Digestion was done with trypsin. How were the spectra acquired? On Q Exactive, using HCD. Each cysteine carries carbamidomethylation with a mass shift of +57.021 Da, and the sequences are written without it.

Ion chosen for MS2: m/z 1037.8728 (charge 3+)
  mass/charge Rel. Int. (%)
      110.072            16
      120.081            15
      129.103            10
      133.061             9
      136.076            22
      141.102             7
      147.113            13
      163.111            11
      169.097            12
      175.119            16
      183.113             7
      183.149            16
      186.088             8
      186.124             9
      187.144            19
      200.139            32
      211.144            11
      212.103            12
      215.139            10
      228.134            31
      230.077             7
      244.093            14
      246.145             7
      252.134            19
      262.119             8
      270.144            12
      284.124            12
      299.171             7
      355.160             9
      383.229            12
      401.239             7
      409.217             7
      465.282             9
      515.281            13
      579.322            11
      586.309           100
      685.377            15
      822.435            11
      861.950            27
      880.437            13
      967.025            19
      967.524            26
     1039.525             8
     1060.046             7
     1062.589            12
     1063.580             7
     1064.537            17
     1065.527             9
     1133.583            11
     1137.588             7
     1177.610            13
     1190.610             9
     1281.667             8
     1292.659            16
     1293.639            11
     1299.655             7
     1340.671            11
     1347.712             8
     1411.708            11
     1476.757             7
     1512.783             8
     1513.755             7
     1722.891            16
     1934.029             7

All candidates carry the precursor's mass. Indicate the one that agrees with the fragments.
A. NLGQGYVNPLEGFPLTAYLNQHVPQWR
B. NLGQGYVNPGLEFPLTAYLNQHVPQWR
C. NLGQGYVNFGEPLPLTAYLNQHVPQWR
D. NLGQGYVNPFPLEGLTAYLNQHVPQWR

NLGQGYVNFGEPLPLTAYLNQHVPQWR, listed as C.

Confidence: 0.90
Fragment matches:
| m/z | ion |
|---|---|
| 110.072 | Imm-H |
| 120.081 | Imm-F |
| 136.076 | Imm-Y |
| 175.119 | y1 |
| 183.149 | int. PL-28 |
| 186.088 | int. GQ |
| 187.144 | int. LT-28 |
| 200.139 | a2 |
| 211.144 | int. PL |
| 215.139 | int. LT |
| 228.134 | b2 |
| 262.119 | int. NF |
| 284.124 | int. GEP |
| 299.171 | int. LGQ |
| 383.229 | int. PLTA |
| 586.309 | y4 |
| 685.377 | y5 |
| 822.435 | y6 |
| 861.950 | y14^2 |
| 967.025 | y16^2 |
| 967.524 | y16^2 13C |
| 1060.046 | y18^2 |
| 1064.537 | y8 |
| 1133.583 | y19^2 |
| 1177.610 | y9 |
| 1190.610 | y20^2 |
| 1340.671 | y10 |
| 1411.708 | y11 |
| 1512.783 | y12 |
| 1722.891 | y14 |